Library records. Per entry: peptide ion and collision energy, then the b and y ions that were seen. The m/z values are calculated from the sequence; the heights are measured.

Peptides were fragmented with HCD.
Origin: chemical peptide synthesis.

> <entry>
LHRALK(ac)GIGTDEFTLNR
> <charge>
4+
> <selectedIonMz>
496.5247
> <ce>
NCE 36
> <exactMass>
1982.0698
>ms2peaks
175.119, 2600 y1
251.150, 1200 b2
252.150, 400 y4^2
254.498, 200 b6^3
289.162, 3201 y2
381.243, 1600 b6^2
402.246, 5801 y3
407.251, 800 b3
409.753, 4399 b7^2
466.295, 2600 b8^2
478.288, 700 b4
494.806, 1300 b9^2
503.294, 10000 y4
545.330, 200 b10^2
591.373, 1400 b5
602.844, 2100 b11^2
650.362, 3501 y5
667.365, 800 b12^2
779.405, 600 y6
818.500, 3101 b7
931.584, 1100 b8
988.605, 400 b9
1204.680, 500 b11

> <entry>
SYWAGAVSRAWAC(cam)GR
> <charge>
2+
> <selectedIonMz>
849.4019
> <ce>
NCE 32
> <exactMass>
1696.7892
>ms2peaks
175.119, 10000 y1
232.140, 2461 y2
251.103, 4614 b2
392.171, 2000 y3
437.182, 6309 b3
463.208, 2615 y4
508.219, 2769 b4
531.767, 1384 y9^2
565.241, 1384 b5
595.796, 1230 y11^2
636.278, 3384 b6
649.287, 3076 y5
720.325, 5386 y6
724.354, 6309 y13^2
978.479, 1692 b9
1049.516, 1846 b10
1235.596, 2922 b11
1306.633, 2153 b12
1523.685, 1846 b14

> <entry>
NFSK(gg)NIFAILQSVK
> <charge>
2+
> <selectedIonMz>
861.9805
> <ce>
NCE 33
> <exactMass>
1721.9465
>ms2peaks
147.113, 1200 y1
246.181, 800 y2
262.119, 3201 b2
333.213, 3000 y3
349.151, 900 b3
461.272, 2700 y4
574.356, 5601 y5
591.289, 900 b4
687.440, 2600 y6
687.909, 800 y11^2
705.331, 400 b5
731.425, 1400 y12^2
758.477, 4099 y7
804.959, 1400 y13^2
818.416, 1000 b6
905.545, 10000 y8
965.484, 300 b7
1018.630, 3101 y9
1036.521, 700 b8
1132.672, 6499 y10
1149.605, 600 b9
1262.689, 300 b10
1374.810, 1200 y11
1461.842, 1600 y12

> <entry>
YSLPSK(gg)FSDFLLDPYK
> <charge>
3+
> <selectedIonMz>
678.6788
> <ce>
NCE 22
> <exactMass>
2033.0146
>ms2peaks
147.113, 100 y1
251.103, 1400 b2
364.187, 500 b3
374.716, 200 y6^2
407.229, 1200 y3
448.250, 300 y7^2
469.243, 100 b7^2
512.759, 200 b8^2
522.256, 1100 y4
570.272, 500 b9^2
622.814, 200 y10^2
635.340, 2300 y5
643.806, 600 b10^2
700.348, 700 b11^2
743.882, 200 y11^2
748.424, 1400 y6
756.890, 300 b12^2
787.398, 300 y12^2
790.409, 200 b6
814.404, 400 b13^2
835.925, 10000 y13^2
892.467, 2400 y14^2
895.492, 700 y7
935.983, 800 y15^2
937.478, 200 b7
1010.519, 600 y8
1024.510, 100 b8
1097.551, 400 y9
1139.537, 200 b9
1244.620, 200 y10
1286.605, 200 b10

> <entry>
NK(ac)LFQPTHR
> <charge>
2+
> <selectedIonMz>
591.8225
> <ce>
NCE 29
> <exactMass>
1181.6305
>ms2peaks
175.119, 1000 y1
285.156, 10000 b2
312.178, 500 y2
398.240, 3799 b3
413.226, 200 y3
449.748, 200 y7^2
510.278, 6401 y4
534.801, 1200 y8^2
545.308, 1000 b4
638.337, 2900 y5
673.367, 500 b5
785.405, 8301 y6
898.489, 8198 y7
1008.526, 200 b8